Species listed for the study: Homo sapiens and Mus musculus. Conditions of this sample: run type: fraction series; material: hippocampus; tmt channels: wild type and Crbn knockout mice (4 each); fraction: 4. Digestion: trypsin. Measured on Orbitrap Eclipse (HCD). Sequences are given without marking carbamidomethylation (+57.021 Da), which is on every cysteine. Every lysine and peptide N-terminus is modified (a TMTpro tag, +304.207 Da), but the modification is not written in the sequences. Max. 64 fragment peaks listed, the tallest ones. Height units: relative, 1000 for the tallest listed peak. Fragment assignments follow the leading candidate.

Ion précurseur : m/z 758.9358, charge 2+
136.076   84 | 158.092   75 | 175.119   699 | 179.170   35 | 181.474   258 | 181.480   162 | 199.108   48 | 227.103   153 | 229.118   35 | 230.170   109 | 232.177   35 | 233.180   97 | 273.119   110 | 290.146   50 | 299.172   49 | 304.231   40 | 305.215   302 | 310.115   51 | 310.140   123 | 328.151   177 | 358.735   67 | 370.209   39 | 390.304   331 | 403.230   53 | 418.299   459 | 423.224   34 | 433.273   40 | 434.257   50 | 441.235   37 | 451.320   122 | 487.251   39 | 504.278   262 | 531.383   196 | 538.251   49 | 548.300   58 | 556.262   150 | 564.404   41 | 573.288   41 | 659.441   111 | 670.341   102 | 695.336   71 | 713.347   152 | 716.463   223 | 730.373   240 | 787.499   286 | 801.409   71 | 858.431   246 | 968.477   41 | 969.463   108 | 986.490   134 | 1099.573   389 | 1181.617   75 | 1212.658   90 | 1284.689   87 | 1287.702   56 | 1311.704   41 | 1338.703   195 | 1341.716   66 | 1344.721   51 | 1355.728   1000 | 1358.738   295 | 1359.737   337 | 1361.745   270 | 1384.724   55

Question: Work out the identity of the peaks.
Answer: {"158.09": "y1-17", "175.12": "y1", "199.11": "internal PE-28", "227.10": "internal PE", "229.12": "internal LD", "273.12": "y2-17", "290.15": "y2", "299.17": "internal LQG", "305.22": "tag ion", "310.14": "internal PET-18", "328.15": "internal PET", "370.21": "internal LQGA", "390.30": "a1", "403.23": "y3", "418.30": "b1", "441.24": "internal PETL", "487.25": "y4-17", "504.28": "y4", "531.38": "b2", "556.26": "internal PETLD", "659.44": "b3", "713.35": "y6-17", "716.46": "b4", "730.37": "y6", "787.50": "b5", "801.41": "y7", "858.43": "y8", "968.48": "y9-18", "969.46": "y9-17", "986.49": "y9", "1099.57": "y10"}

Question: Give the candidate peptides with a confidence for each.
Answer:
* ILQGAPETLDR (confidence 0.99)

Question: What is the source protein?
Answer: Exopolyphosphatase PRUNE1 (Prune1, Q8BIW1, Mus musculus), residues 156 to 166.